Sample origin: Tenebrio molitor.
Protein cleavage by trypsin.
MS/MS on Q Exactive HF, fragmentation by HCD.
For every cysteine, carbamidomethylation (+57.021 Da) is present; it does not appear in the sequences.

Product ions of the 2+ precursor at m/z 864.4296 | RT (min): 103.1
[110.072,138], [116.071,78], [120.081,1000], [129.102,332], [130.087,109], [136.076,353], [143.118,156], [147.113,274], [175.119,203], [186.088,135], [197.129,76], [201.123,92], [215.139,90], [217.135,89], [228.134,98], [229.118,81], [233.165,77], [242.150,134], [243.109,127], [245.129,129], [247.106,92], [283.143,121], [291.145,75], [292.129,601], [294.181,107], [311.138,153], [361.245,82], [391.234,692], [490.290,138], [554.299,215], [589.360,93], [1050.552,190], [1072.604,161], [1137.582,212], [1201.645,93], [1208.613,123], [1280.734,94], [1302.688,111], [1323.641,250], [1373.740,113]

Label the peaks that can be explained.
120.08 F immonium, 292.13 b3, 129.10 y1-H2O, 147.11 y1, 1323.64 y12, 1137.58 y10, 1050.55 y9, 490.29 y4, 1208.61 y11, 130.09 y1-NH3, 228.13 int. QV, 589.36 y5, 201.12 int. ID-CO, 215.14 int. TI, 361.25 y3, 229.12 int. ID, 197.13 int. TI-H2O

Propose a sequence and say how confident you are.
SGFIDASGEFQVETIK
Confidence in the match: almost certain
Next best: none close